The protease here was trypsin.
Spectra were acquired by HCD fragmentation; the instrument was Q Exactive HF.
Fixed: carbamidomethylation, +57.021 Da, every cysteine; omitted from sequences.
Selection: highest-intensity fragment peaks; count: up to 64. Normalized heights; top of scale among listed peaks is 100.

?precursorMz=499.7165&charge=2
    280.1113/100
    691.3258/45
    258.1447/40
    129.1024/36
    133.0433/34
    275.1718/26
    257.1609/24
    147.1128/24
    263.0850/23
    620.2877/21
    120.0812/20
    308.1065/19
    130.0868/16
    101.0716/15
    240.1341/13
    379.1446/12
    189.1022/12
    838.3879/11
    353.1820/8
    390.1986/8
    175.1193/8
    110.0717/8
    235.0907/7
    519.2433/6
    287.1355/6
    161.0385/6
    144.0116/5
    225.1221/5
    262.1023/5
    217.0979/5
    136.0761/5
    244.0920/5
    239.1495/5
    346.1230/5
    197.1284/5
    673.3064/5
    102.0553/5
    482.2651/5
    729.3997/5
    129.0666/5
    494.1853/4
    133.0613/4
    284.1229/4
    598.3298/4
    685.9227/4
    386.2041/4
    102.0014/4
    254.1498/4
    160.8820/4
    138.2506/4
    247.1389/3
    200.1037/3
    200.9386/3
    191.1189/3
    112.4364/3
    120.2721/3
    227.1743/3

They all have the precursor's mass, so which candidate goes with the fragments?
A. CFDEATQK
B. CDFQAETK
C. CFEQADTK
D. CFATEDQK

Answer: D, CFATEDQK.

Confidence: 99%
Explained peaks:
mz,ion
147.11,y1
275.17,y2
390.20,y3
519.24,y4
620.29,y5
691.33,y6
838.39,y7
308.11,b2
379.14,b3
129.10,y1-H2O
130.09,y1-NH3
257.16,y2-H2O
258.14,y2-NH3
133.04,a1
280.11,a2
244.09,int. DQ
346.12,int. TED
101.07,immonium Q
102.06,immonium E
120.08,immonium F